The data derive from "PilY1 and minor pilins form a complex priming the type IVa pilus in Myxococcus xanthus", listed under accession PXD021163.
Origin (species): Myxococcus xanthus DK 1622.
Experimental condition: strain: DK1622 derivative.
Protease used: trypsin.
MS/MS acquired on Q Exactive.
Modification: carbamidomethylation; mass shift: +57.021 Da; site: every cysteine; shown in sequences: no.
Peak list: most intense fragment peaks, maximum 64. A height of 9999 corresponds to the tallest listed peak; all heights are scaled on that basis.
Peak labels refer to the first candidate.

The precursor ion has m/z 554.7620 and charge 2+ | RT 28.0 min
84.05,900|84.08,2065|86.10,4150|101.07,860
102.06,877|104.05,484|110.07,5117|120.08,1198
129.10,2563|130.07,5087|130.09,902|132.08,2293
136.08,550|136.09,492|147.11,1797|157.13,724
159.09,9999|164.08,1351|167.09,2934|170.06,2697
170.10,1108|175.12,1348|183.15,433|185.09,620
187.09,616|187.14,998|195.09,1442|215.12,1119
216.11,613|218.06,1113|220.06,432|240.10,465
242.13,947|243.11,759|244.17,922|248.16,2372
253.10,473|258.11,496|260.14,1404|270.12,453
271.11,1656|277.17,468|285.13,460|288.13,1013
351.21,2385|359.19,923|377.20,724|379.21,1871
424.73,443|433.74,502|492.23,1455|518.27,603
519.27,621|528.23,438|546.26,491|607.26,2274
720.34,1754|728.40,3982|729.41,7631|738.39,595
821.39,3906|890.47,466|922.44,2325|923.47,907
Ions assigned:
y1 147.11
y2 248.16
y3 377.20
y4 492.23
y5 607.26
y6 720.34
y7 821.39
y8 922.44
b2 288.13
y1-H2O 129.10
y1-NH3 130.09
y3-H2O 359.19
b2-H2O 270.12
a2 260.14
imm. E-H2O 84.05
imm. K-NH3 84.08
imm. L/I 86.10
imm. E 102.06
imm. W 159.09
Possible sequences:
1. WTTIDDETK (prob. 99%)
Mods: none
Molecular formula: C48H73N11O19
Theoretical neutral mass: 1107.5084 Da
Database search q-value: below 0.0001
From protein: DUF2147 domain-containing protein (MXAN_2208, Q1DA93)
Taxon: Myxococcus xanthus
Neutral mass: 1107.509 Da